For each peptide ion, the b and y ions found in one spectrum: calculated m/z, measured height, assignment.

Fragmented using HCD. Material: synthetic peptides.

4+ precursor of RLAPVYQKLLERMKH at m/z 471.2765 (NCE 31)
156.077[88%] "y1"
219.645[7%] "b4(2+)"
270.192[4%] "b2"
284.172[2%] "y2"
286.160[1%] "y4(2+)"
341.230[100%] "b3"
350.711[1%] "b6(2+)"
352.211[1%] "y8(3+)"
394.897[1%] "y9(3+)"
407.224[3%] "y6(2+)"
415.212[1%] "y3"
438.282[4%] "b4"
449.252[13%] "y10(3+)"
463.766[14%] "y7(2+)"
489.965[1%] "b12(3+)"
514.626[2%] "y12(3+)"
527.813[28%] "y8(2+)"
533.645[1%] "b13(3+)"
535.329[4%] "b9(2+)"
537.351[72%] "b5"
576.343[30%] "b14(3+)"
591.842[15%] "y9(2+)"
673.374[24%] "y10(2+)"
700.414[16%] "b6"
722.908[3%] "y11(2+)"
799.964[1%] "b13(2+)"
813.440[7%] "y6"
828.473[7%] "b7"
926.524[7%] "y7"
956.568[1%] "b8"
1054.619[2%] "y8"

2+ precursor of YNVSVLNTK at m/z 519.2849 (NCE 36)
147.113[10%] "y1"
248.160[30%] "y2"
278.114[100%] "b2"
362.203[50%] "y3"
377.182[4%] "b3"
464.214[1%] "b4"
475.287[51%] "y4"
574.356[29%] "y5"
661.388[71%] "y6"
760.456[36%] "y7"
874.499[12%] "y8"

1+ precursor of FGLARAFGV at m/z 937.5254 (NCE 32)
175.108[2%] "y2"
205.097[13%] "b2"
318.181[47%] "b3"
322.176[5%] "y3"
389.218[28%] "b4"
393.213[3%] "y4"
545.319[100%] "b5"
549.314[16%] "y5"
616.357[20%] "b6"
620.352[11%] "y6"
733.436[5%] "y7"
763.425[16%] "b7"
790.457[6%] "y8"
820.446[21%] "b8"

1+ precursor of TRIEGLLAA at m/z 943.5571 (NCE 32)
258.156[25%] "b2"
371.240[11%] "b3"
500.283[100%] "b4"
557.304[15%] "b5"
670.388[16%] "b6"
783.472[23%] "b7"
842.509[10%] "y8"
854.509[34%] "b8"

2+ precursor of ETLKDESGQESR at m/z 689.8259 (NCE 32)
175.119[11%] "y1"
231.098[15%] "b2"
262.151[16%] "y2"
518.239[20%] "y9(2+)"
574.781[20%] "y10(2+)"
576.274[8%] "y5"
625.305[11%] "y11(2+)"
663.306[24%] "y6"
792.348[27%] "y7"
907.375[100%] "y8"
1035.470[26%] "y9"

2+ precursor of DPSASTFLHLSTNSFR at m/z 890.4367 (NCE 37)
175.119[20%] "y1"
213.087[22%] "b2"
300.119[22%] "b3"
322.187[6%] "y2"
371.156[11%] "b4"
409.219[7%] "y3"
458.188[9%] "b5"
481.246[16%] "y8(2+)"
523.262[2%] "y4"
537.788[2%] "y9(2+)"
559.236[4%] "b6"
624.310[12%] "y5"
661.846[4%] "y11(2+)"
705.362[2%] "y12(2+)"
706.304[7%] "b7"
711.342[63%] "y6"
740.881[4%] "y13(2+)"
819.388[6%] "b8"
824.426[71%] "y7"
832.923[7%] "y15(2+)"
956.447[3%] "b9"
961.485[100%] "y8"
1074.569[49%] "y9"
1221.637[34%] "y10"
1322.685[22%] "y11"
1409.717[34%] "y12"
1480.754[13%] "y13"
1567.786[13%] "y14"

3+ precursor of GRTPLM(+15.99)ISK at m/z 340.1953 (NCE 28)
147.113[21%] "y1"
158.092[1%] "b3(2+)"
206.619[7%] "b4(2+)"
214.130[14%] "b2"
234.145[55%] "y2"
247.636[1%] "y4(2+)"
263.161[2%] "b5(2+)"
315.178[100%] "b3"
336.679[2%] "b6(2+)"
347.229[37%] "y3"
352.704[1%] "y6(2+)"
412.230[4%] "b4"
481.279[2%] "y8(2+)"
494.264[34%] "y4"
525.314[57%] "b5"
607.348[3%] "y5"
672.350[6%] "b6"

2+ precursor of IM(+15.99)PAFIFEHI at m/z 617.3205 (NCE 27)
132.102[2%] "y1"
261.127[36%] "b2"
269.161[9%] "y2"
398.203[4%] "y3"
487.261[16%] "y8(2+)"
545.272[10%] "y4"
560.778[7%] "y9(2+)"
658.356[5%] "y5"
805.424[12%] "y6"
876.461[4%] "y7"
973.514[100%] "y8"

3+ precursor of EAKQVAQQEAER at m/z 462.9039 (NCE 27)
175.119[32%] "y1"
304.162[17%] "y2"
375.199[69%] "y3"
442.235[12%] "b8(2+)"
504.241[100%] "y4"
556.309[16%] "b5"
593.812[14%] "y10(2+)"
627.346[20%] "b6"
632.300[87%] "y5"
755.405[11%] "b7"
760.358[37%] "y6"

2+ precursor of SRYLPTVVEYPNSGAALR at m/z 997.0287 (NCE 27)
175.119[100%] "y1"
244.140[28%] "b2"
520.288[26%] "b4"
785.426[35%] "y8"
817.457[28%] "b7"
948.490[87%] "y9"
1045.568[74%] "b9"
1077.532[24%] "y10"
1176.601[18%] "y11"
1208.631[33%] "b10"
1473.770[87%] "y14"
1749.917[18%] "y16"

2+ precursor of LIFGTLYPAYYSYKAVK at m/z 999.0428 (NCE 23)
147.113[2%] "y1"
227.175[9%] "b2"
246.181[2%] "y2"
317.218[5%] "y3"
374.244[3%] "b3"
431.265[2%] "b4"
445.313[2%] "y4"
532.313[13%] "b5"
595.316[1%] "y10(2+)"
608.377[1%] "y5"
645.397[25%] "b6"
733.390[2%] "y12(2+)"
783.914[4%] "y13(2+)"
808.460[29%] "b7"
812.424[10%] "y14(2+)"
858.472[6%] "y7"
876.456[3%] "b15(2+)"
885.959[53%] "y15(2+)"
925.990[3%] "b16(2+)"
942.501[3%] "y16(2+)"
976.550[3%] "b9"
1021.535[3%] "y8"
1092.572[3%] "y9"
1139.614[1%] "b10"
1189.625[100%] "y10"
1302.677[1%] "b11"
1352.688[42%] "y11"
1465.773[11%] "y12"
1566.820[3%] "y13"
1623.842[3%] "y14"
1770.910[1%] "y15"

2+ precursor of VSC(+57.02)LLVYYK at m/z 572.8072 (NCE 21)
147.113[9%] "y1"
187.108[39%] "b2"
310.176[12%] "y2"
347.138[13%] "b3"
460.222[11%] "b4"
473.239[32%] "y3"
479.757[62%] "y7(2+)"
523.273[27%] "y8(2+)"
572.308[38%] "y4"
573.307[100%] "b5"
672.375[10%] "b6"
685.392[38%] "y5"
798.476[32%] "y6"
835.438[4%] "b7"
958.507[58%] "y7"
998.502[3%] "b8"
1045.539[42%] "y8"